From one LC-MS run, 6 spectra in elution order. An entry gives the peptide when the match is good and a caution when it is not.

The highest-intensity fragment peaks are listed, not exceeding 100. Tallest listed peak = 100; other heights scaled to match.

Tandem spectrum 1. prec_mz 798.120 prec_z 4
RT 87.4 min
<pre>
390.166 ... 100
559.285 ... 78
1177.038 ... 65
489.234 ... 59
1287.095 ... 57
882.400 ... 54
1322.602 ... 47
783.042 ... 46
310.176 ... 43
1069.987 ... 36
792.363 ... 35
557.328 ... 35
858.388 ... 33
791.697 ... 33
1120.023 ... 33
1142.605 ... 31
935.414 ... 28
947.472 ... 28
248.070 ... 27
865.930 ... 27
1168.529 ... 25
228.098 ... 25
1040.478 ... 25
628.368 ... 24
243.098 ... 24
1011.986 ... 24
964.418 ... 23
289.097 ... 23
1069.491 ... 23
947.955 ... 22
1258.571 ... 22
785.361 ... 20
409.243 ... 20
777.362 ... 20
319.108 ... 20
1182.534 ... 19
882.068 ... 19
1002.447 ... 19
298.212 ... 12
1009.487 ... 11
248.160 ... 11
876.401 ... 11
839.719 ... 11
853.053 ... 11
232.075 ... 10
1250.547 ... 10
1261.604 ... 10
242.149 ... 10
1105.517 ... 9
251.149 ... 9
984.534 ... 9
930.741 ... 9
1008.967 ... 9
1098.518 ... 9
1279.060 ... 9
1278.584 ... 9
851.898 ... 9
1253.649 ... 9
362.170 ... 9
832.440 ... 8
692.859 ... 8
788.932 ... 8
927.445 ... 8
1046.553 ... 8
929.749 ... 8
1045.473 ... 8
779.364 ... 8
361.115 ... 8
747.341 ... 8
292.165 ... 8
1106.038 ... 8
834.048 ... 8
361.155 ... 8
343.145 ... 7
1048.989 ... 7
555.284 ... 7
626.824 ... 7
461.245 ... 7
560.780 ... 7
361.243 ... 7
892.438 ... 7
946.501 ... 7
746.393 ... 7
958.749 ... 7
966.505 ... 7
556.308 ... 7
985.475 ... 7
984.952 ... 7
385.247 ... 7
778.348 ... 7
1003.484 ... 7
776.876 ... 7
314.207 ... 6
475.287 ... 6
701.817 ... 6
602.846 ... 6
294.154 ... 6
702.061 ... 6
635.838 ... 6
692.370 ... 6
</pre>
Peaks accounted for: y19 2+ 1177.038, y21 2+ 1287.095, y22 3+ isotope 882.400, y22 2+ 1322.602, y17 2+ isotope 1069.987, y5-NH3 557.328, y21 3+ 858.388, y18 2+ 1120.023, y23 3+ 935.414, y15 2+ 947.472, y14 2+ 865.930, y19-NH3 2+ 1168.529, y16 2+ 1011.986, y24 3+ 964.418, int. C(+57.02)AG 289.097, y17 2+ 1069.491, y20 2+ 1258.571, int. SC(+57.02)A 319.108, y22 3+ 882.068, b3 298.212, y2 248.160, y21-NH3 2+ 1278.584, y7-H2O 832.440, y11-NH3 2+ 692.859, int. LSC(+57.02) 361.155, int. LSC(+57.02)-H2O 343.145, y3 361.243, b4 385.247, y16-NH3 2+ 1003.484, int. LLS 314.207, y4 475.287
Best match: ALLSC(+57.02)AGYNTDEYNTNREEHEFVNLTK via the M+1 peak 99%
Mods: carbamidomethylation on C5; Chemical formula: C136H206N38O49S; Bond coverage: 14 of 26; Taxon: Nematostella vectensis; Residues the ladder does not order: A1-L3, N14-V23, T26-K27

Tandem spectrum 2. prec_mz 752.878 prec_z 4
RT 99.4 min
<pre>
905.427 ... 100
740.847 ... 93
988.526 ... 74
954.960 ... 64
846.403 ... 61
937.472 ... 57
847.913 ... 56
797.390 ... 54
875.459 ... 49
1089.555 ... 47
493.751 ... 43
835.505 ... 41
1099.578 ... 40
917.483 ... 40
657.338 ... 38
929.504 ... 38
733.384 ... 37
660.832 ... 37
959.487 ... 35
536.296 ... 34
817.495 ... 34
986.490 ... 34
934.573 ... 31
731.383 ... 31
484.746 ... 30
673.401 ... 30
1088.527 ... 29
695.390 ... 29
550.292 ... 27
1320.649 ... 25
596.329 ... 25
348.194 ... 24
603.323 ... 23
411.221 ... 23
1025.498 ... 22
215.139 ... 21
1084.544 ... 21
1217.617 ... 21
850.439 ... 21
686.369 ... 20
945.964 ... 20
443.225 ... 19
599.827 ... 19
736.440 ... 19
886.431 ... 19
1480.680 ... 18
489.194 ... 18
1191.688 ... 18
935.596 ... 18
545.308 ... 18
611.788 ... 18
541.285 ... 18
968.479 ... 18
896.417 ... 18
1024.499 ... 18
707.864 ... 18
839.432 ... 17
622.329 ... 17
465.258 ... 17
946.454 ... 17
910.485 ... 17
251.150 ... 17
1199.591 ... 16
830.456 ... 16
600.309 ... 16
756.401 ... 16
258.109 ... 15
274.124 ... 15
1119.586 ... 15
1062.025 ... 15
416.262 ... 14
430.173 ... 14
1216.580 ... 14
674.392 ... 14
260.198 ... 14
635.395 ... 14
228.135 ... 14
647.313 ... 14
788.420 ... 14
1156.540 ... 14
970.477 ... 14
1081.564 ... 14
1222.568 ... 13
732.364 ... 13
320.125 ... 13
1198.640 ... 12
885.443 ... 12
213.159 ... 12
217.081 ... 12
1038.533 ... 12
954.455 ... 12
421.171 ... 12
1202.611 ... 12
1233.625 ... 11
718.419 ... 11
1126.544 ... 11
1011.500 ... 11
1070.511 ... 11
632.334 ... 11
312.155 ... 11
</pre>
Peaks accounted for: y15 2+ 905.427, y12 2+ 740.847, y16 2+ 954.960, y14 2+ 847.913, y13 2+ 797.390, y7 875.459, b8 2+ 493.751, b9 1099.578, b5 657.338, y11 2+ 660.832, b8 986.490, b8-H2O 2+ 484.746, y5 673.401, b9 2+ 550.292, y11 1320.649, int. TI 215.139, y16-H2O 2+ 945.964, b7 2+ 443.225, b10 2+ 599.827, y12 1480.680, y4 545.308, b9-H2O 2+ 541.285, b8-H2O 968.479, y15-H2O 2+ 896.417, b12 2+ 707.864, y16-NH3 2+ 946.454, b6 756.401, int. EQ 258.109, int. LC(+57.02) 274.124, y9 1119.586, y18 2+ 1062.025, y3 416.262, int. EYH 430.173, y6 788.420, b9-H2O 1081.564, b10 1198.640, b7 885.443, int. IV 213.159, int. DT 217.081, y10 1233.625, y19 2+ 1126.544, y17 2+ 1011.500
Best match: VKEYHVETIVDTLC(+57.02)SNMLSDKEQLR via the M+1 peak 99%
Mods: carbamidomethylation on C14; Chemical formula: C128H211N35O44S2; Bond coverage: 17 of 24; Taxon: Nematostella vectensis; Residues the ladder does not order: V1-H5, M17-L18, Q23-R25

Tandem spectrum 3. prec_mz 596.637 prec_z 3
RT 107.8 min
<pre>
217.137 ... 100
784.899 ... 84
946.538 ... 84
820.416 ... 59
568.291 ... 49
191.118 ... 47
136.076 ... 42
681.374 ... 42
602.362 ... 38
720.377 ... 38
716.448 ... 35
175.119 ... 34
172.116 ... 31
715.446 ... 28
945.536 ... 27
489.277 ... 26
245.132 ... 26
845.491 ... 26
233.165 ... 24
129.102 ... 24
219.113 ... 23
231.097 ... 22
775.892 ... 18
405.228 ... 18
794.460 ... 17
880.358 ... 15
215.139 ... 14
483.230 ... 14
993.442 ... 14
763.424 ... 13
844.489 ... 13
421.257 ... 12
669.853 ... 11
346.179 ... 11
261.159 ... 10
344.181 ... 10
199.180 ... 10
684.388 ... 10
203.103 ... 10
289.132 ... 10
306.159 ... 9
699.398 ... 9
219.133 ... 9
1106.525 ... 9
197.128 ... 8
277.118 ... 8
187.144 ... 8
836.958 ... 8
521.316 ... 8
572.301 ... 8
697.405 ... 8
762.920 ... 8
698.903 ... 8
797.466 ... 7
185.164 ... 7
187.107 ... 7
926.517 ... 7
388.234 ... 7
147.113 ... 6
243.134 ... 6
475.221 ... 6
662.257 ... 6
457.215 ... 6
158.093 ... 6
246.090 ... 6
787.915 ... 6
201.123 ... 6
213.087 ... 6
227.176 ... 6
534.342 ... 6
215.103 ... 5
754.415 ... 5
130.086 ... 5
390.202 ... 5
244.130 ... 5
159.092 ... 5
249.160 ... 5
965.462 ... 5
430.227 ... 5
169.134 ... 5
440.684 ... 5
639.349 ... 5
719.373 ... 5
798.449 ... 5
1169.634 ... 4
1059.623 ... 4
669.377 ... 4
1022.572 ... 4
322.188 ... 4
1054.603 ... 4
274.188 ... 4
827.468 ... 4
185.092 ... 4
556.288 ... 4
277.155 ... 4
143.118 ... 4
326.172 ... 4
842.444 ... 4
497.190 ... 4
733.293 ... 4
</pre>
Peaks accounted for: y12 2+ 784.899, y13 2+ 820.416, y4 568.291, a2 191.118, Y immonium 136.076, y5 681.374, y11 2+ 720.377, y1 175.119, b2 219.113, y12-H2O 2+ 775.892, y3 405.228, y6 794.460, b7 880.358, b8 993.442, y10 2+ 669.853, y2-NH3 289.132, y2 306.159, b9 1106.525, y1-NH3 158.093, b7 2+ 440.684, y8 1022.572
Best match: FAETC(+57.02)RDILLYVMR via the M+1 peak 99%
Mods: carbamidomethylation on C5; Chemical formula: C79H127N21O22S2; Bond coverage: 12 of 13; Taxon: Nematostella vectensis; Residues the ladder does not order: C5-R6

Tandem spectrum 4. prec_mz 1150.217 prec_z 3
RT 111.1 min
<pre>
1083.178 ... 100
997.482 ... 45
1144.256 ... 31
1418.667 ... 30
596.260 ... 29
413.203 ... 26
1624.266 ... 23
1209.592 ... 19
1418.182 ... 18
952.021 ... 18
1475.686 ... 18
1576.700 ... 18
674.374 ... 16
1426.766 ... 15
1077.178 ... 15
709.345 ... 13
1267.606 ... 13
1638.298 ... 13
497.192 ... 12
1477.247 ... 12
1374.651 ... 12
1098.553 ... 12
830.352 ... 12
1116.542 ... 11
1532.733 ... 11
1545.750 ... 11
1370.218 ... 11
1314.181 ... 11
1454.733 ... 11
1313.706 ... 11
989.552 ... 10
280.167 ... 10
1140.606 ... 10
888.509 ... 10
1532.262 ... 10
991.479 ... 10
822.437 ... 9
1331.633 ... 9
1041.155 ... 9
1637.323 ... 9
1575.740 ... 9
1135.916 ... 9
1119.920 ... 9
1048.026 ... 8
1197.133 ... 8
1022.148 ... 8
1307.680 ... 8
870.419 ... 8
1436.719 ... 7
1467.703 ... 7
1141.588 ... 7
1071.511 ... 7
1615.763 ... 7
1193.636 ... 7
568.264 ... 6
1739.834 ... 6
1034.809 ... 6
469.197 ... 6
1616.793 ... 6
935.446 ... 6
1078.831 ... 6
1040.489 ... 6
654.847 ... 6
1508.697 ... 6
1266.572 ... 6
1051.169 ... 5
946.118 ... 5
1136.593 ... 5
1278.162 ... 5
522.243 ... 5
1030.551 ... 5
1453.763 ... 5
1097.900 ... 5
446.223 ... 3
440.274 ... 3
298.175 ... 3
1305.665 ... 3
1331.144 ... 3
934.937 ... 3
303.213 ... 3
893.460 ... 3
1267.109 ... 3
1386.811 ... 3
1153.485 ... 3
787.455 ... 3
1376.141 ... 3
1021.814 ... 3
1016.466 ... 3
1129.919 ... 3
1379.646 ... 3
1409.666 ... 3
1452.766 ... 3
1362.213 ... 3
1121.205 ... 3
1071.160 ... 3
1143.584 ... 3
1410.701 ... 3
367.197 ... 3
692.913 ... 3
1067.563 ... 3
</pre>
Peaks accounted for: y28 3+ 1083.178, int. PSLD 413.203, y28 2+ 1624.266, y20 2+ 1209.592, y24 2+ 1418.182, y25 2+ 1475.686, y5 674.374, y21 2+ isotope 1267.606, y23 2+ 1374.651, y19 2+ 1116.542, y8 989.552, b3-H2O 280.167, y7 888.509, y17 2+ 991.479, y27 2+ 1575.740, y18 2+ 1048.026, y11 1307.680, y15 2+ 870.419, y12 1436.719, y28-NH3 2+ 1615.763, y10 1193.636, y15 1739.834, y16 2+ isotope 935.446, y3 440.274, b3 298.175, y22 2+ 1331.144, y16 2+ 934.937, y2 303.213, y21 2+ 1267.109, y6 787.455, y24-NH3 2+ 1409.666, b4-H2O 367.197
Best match: SLPSLDSSQDWHLLESSEENGFTTLSFHRK via the M+1 peak 99%
Mods: none; Chemical formula: C151H227N41O52; Bond coverage: 22 of 29; Taxon: Nematostella vectensis; Residues the ladder does not order: S1-L2, S4-L5, S16-E18, G21-F22, S26-F27, R29-K30

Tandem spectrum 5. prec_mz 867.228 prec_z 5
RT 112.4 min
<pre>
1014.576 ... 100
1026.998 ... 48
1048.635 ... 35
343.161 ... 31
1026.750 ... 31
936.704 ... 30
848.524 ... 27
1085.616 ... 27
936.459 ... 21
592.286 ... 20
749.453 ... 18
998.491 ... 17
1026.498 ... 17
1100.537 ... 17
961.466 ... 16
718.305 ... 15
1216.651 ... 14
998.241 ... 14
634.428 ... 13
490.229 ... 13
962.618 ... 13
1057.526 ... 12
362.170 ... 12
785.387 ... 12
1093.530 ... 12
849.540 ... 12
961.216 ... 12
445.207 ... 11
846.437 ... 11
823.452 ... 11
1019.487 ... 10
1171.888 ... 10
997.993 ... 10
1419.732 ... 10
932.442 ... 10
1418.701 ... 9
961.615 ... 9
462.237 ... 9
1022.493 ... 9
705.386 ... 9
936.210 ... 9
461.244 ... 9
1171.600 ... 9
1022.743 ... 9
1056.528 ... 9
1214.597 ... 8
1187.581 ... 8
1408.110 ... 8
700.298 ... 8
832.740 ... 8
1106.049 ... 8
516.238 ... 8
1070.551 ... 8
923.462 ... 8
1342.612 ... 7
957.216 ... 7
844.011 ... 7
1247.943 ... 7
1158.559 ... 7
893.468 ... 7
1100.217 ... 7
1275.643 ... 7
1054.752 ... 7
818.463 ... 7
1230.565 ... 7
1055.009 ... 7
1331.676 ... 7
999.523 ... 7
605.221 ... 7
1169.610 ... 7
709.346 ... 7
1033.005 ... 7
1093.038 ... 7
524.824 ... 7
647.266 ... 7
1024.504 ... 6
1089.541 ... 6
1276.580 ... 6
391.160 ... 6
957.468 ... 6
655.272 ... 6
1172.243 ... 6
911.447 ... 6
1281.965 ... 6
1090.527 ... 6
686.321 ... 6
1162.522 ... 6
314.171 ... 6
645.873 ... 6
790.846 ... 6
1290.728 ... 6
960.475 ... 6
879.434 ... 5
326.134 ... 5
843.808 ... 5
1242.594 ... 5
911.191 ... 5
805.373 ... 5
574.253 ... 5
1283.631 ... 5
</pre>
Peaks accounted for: y9 1048.635, b3 343.161, y7 848.524, y6 749.453, y5 634.428, b4 490.229, y8 isotope 962.618, int. DFV 362.170, y14 2+ 823.452, y26 3+ 1019.487, y8 961.615, a4 462.237, y21 2+ 1214.597, y24 3+ 923.462, y32 3+ 1247.943, y28 3+ 1100.217, y18 2+ 1033.005, y9 2+ 524.824, y18-NH3 2+ 1024.504, y19 2+ 1089.541, int. QDF 391.160, y11 2+ 645.873, y11 1290.728, b3-NH3 326.134
Best match: VQDFVTENVELC(+57.02)QPDKIHIC(+57.02)DGSPEENQSLVDFLVKK via the M+2 peak 65% / VQDFVTEN(+0.98)VELC(+57.02)QPDKIHIC(+57.02)DGSPEENQSLVDFLVKK via the M+1 peak 25%
The 1 Da shift has two readings: isotope or deamidation.
Taxon: Nematostella vectensis

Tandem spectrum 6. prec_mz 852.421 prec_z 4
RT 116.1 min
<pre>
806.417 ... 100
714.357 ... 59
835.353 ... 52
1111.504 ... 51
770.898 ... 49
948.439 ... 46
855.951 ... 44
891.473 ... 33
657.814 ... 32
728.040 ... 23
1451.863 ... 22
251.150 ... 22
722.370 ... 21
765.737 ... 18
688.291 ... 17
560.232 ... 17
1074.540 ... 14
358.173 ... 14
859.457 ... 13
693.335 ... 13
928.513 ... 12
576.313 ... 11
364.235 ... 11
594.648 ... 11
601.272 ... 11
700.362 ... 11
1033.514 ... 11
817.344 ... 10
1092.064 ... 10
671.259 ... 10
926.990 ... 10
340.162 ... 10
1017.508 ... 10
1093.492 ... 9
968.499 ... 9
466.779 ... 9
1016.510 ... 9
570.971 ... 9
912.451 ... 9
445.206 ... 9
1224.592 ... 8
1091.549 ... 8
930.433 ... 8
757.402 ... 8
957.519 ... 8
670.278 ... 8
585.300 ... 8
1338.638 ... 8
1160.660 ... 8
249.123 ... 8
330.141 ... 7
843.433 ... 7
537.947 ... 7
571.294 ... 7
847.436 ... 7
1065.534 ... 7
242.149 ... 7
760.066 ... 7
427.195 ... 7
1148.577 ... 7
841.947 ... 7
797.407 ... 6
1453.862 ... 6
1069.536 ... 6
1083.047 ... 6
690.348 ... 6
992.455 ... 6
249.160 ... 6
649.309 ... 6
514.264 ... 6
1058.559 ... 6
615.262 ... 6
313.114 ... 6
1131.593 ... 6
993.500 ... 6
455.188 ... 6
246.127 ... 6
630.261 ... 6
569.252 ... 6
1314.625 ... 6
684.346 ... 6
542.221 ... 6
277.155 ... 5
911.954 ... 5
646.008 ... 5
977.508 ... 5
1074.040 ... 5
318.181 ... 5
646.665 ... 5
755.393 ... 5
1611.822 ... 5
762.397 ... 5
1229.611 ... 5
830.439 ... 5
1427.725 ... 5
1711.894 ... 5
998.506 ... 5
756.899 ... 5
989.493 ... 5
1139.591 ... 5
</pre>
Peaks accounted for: b14 2+ 806.417, b12 2+ 714.357, y7 835.353, y9 1111.504, b13 2+ 770.898, y8 948.439, b15 2+ 855.951, b16 2+ 891.473, b11 2+ 657.814, int. LH 251.150, y6 688.291, y5 560.232, y3 358.173, b7 859.457, b3 364.235, b16 3+ 594.648, y7-H2O 817.344, b20 2+ 1092.064, y6-NH3 671.259, b17 2+ 926.990, y3-H2O 340.162, y9-H2O 1093.492, b18-H2O 2+ 968.499, b15 3+ 570.971, y4 445.206, y10 1224.592, y8-H2O 930.433, y6-H2O 670.278, y11 1338.638, b14 3+ 537.947, b15-NH3 2+ 847.436, int. AVA 242.149, y4-H2O 427.195, b21 2+ 1148.577, b14-H2O 2+ 797.407, b20-H2O 2+ 1083.047, b19 3+ 690.348, int. LY-CO 249.160, b11-NH3 2+ 649.309, b13 3+ 514.264, int. PNEDI 569.252, b11 1314.625, y5-H2O 542.221, int. LY 277.155, b18 2+ 977.508, b14 1611.822, b13-NH3 2+ 762.397, b12 1427.725, b21-H2O 2+ 1139.591
Best match: ILHTAWHPNEDIIAVAATN(+0.98)NLYLFQDSHTT 60% / ILHTAWHPNEDIIAVAATNNLYLFQDSHTT via the M+1 peak 20% / ILHTAWHPNEDIIAVAATNN(+0.98)LYLFQDSHTT 15%
Taxon: Nematostella vectensis

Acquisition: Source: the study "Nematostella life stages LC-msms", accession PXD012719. The biological material was derived from Nematostella vectensis. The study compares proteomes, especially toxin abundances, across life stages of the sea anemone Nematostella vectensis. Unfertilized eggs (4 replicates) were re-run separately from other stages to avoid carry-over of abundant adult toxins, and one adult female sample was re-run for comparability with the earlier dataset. Proteolysis: trypsin. Instrument used: Q Exactive. Fragmentation used: HCD.